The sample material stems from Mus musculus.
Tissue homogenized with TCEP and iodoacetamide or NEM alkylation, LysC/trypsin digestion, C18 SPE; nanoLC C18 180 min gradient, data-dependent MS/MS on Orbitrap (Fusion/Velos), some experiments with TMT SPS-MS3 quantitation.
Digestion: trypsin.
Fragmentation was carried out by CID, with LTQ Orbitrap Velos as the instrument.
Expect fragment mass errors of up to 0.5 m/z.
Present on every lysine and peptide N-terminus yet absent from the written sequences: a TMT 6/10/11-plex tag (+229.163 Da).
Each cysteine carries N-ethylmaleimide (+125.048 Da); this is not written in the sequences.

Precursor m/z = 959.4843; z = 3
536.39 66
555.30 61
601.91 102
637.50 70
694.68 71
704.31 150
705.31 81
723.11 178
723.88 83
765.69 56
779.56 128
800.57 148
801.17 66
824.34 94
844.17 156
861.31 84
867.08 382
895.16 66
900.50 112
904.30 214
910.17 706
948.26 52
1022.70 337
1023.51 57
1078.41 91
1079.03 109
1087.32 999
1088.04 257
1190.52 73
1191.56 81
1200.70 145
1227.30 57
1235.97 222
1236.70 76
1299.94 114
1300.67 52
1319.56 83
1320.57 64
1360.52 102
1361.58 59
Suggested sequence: RLNEGNSAMANGIEKEPEAQEM
How sure: very high, 99%
Mass error: +3.5 ppm; Bond coverage: 13 of 21; Protein match: Septin-9 (Septin9, Q80UG5); Position in protein: 562-583; Precursor neutral mass: 2875.431 Da
Marked peaks:
- 536.39: b8++
- 601.91: b9++
- 637.50: b10++
- 694.68: b11++
- 704.31: y6+
- 705.31: y6+ iso1
- 723.11: b12++
- 779.56: b13++
- 800.57: b18+++
- 824.34: b19+++
- 844.17: b14++
- 867.08: b20+++
- 910.17: b21+++
- 1022.70: b15++
- 1087.32: b16++
- 1190.52: y8+
- 1191.56: b18-H2O++ or b18-NH3++
- 1235.97: b19++
- 1299.94: b20++
- 1319.56: y9+
- 1320.57: y9+ iso1